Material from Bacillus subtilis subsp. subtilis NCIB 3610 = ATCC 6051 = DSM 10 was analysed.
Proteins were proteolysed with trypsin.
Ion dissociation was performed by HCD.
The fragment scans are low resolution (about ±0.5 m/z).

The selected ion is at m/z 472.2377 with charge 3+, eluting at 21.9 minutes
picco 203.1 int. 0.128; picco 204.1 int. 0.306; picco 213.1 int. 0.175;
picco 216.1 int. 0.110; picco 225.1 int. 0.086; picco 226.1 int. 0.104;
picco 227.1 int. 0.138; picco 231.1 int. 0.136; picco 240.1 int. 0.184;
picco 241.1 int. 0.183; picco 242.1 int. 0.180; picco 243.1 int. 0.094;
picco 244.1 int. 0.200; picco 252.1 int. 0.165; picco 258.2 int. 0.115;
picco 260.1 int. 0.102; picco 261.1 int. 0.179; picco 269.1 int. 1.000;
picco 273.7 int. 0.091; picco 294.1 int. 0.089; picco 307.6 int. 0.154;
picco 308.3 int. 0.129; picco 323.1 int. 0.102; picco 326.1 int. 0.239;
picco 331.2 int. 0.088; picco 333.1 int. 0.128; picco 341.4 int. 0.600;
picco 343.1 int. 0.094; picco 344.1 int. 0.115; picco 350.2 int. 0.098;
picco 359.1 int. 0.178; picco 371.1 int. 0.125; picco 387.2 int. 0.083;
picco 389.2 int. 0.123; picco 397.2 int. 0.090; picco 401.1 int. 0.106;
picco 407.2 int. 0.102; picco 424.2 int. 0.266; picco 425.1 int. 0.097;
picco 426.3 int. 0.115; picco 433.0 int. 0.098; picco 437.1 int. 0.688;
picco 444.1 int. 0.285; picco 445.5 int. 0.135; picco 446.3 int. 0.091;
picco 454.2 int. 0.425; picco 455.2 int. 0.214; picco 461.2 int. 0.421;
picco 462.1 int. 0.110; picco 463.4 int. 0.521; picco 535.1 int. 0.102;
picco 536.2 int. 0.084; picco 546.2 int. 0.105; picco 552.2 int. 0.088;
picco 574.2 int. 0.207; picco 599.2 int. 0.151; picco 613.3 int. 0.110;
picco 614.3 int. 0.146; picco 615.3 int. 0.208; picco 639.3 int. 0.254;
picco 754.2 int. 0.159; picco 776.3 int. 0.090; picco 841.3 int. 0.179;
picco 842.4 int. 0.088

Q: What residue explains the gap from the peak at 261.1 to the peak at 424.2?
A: Observed difference: 163.1. Matching residue: tyrosine (Y). Residue mass: 163.1.

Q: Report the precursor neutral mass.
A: The calculation (m/z − 1.00728) × 3 returns 1413.691 Da.

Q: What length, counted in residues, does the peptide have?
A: A total of 12 residues.

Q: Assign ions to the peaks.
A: 231.1 b4^2, 240.1 b2-NH3, 244.1 y2-NH3, 261.1 y2, 331.2 b6^2, 424.2 y3, 425.1 y3 iso1, 461.2 b4, 462.1 b4 iso1, 552.2 y4, 574.2 b5, 639.3 y5, 776.3 b7, 841.3 y7, 842.4 y7 iso1

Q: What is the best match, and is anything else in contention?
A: KQGFISDSQYNK
Assignment confidence: 0.99
Other candidates: none

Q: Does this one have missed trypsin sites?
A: Missed after K1; count 1.